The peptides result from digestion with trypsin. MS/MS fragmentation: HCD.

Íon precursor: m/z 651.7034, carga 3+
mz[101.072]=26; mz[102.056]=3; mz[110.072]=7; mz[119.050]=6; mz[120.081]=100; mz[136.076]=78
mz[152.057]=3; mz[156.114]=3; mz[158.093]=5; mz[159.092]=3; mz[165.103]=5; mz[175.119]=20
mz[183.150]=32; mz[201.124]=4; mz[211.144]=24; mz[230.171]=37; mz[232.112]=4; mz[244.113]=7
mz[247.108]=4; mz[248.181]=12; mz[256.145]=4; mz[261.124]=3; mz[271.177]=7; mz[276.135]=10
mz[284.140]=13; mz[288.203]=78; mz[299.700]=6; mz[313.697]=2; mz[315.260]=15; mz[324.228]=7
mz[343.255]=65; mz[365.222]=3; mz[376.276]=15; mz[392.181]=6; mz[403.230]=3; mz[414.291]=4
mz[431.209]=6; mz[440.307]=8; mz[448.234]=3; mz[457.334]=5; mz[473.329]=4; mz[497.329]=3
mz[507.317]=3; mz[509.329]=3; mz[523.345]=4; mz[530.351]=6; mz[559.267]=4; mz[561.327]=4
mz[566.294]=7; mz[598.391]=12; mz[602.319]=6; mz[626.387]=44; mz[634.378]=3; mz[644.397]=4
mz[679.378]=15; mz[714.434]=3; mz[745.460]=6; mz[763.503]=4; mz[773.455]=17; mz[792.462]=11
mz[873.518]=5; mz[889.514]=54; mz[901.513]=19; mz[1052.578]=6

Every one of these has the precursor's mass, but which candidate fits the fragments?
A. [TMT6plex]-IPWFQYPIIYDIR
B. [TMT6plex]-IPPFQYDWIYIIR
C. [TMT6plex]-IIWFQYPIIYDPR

A.

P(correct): 0.99
Ions assigned:
* 175.119 = y1
* 288.203 = y2
* 403.230 = y3
* 566.294 = y4
* 679.378 = y5
* 792.462 = y6
* 889.514 = y7
* 1052.578 = y8
* 343.255 = b1
* 440.307 = b2
* 626.387 = b3
* 773.455 = b4
* 901.513 = b5
* 158.093 = y1-NH3
* 271.177 = y2-NH3
* 315.260 = a1
* 598.391 = a3
* 745.460 = a4
* 873.518 = a5
* 183.150 = internal-PI-CO
* 211.144 = internal-PI
* 256.145 = internal-PW-CO
* 261.124 = internal-YP
* 276.135 = internal-FQ
* 284.140 = internal-PW
* 324.228 = internal-PII
* 392.181 = internal-IYD
* 431.209 = internal-PWF
* 559.267 = internal-PWFQ
* 602.319 = internal-PIIYD
* 101.072 = Q immonium
* 120.081 = F immonium
* 136.076 = Y immonium
* 159.092 = W immonium
* 230.171 = intact tag